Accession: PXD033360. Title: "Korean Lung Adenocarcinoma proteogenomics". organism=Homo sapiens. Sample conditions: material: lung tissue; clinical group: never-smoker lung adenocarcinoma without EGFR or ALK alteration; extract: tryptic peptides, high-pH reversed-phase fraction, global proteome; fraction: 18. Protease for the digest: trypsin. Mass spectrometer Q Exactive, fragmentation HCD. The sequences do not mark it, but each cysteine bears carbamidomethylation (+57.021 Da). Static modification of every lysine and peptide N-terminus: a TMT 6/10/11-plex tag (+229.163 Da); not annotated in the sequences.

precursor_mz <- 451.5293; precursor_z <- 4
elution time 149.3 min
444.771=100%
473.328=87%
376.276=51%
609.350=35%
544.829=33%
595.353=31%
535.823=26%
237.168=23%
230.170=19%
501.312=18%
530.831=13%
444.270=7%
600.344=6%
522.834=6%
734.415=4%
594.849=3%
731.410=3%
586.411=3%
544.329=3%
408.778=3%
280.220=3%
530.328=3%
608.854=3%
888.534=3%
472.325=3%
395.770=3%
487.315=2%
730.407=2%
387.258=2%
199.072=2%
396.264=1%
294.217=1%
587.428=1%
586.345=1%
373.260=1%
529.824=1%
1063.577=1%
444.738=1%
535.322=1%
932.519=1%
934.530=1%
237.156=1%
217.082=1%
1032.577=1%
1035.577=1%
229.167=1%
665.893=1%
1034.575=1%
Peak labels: 376.276 = y1 +K, 473.328 = y2 +P, 237.168 = y2++, 586.411 = y3 +L, 587.428 = b1 +K, 294.217 = b1++, 387.258 = b2++ +W, 888.534 = b3 +D, 444.771 = b3++, 501.312 = b4++ +L, 544.829 = b5++ +S, 609.350 = b6++ +E, 665.893 = b7++ +L, 535.823 = b5-H2O++, 600.344 = b6-H2O++, 199.072 = int SE-H2O, 217.082 = int SE, 230.170 = tag ion
Best hit: KWDLSELPK
Confidence: 0.99
Molecular formula: C76[13C]12H142N15[15N]3O21 | Explained intensity: 79% | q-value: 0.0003 | From protein: Probable ATP-dependent RNA helicase DDX17 (DDX17, Q92841) | Measured neutral mass: 1802.088 Da